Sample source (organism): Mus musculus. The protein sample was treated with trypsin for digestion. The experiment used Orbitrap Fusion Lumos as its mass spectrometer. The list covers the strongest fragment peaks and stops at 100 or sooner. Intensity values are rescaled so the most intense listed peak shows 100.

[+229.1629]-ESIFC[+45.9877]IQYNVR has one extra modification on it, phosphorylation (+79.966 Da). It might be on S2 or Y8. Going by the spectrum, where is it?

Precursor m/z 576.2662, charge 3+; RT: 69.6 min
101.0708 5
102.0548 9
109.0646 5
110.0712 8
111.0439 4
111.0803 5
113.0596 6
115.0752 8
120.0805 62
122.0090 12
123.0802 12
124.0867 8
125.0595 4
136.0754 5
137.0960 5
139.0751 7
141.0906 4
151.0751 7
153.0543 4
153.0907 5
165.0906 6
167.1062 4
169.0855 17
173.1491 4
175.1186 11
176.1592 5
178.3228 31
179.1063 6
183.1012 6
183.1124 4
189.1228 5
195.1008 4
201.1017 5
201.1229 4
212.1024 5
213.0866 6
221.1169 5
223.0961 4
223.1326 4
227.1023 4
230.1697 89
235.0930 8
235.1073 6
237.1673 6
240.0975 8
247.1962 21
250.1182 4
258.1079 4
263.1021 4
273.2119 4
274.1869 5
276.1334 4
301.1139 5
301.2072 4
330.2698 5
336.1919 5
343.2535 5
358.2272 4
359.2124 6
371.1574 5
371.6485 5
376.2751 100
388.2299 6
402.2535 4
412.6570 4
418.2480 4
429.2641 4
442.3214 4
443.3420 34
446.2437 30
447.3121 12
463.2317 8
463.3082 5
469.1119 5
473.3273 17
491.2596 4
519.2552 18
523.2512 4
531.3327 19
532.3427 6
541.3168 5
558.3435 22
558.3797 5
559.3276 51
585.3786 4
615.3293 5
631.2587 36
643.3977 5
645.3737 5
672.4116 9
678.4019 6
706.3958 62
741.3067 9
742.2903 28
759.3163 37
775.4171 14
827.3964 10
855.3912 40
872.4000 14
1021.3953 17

Looking at b3+ at 559.3276, b4+ at 706.3958 and b5+ at 855.3912, the match is with Y8, not with S2. The peptide is [+229.1629]-ESIFC[+45.9877]IQY[+79.9663]NVR; the site is Y8.

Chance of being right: 0.99
Annotation:
101.0708,imm Q
102.0548,imm E
120.0805,imm F
136.0754,imm Y
175.1186,y1+
230.1697,cleaved tag
274.1869,y2+
359.2124,b1+
371.6485,y5-NH3++
388.2299,y3+
418.2480,a2+
446.2437,b2+
531.3327,a3+
541.3168,b3-H2O+
559.3276,b3+
631.2587,y4+
678.4019,a4+
706.3958,b4+
742.2903,y5-NH3+
759.3163,y5+
827.3964,a5+
855.3912,b5+
872.4000,y6+
1021.3953,y7+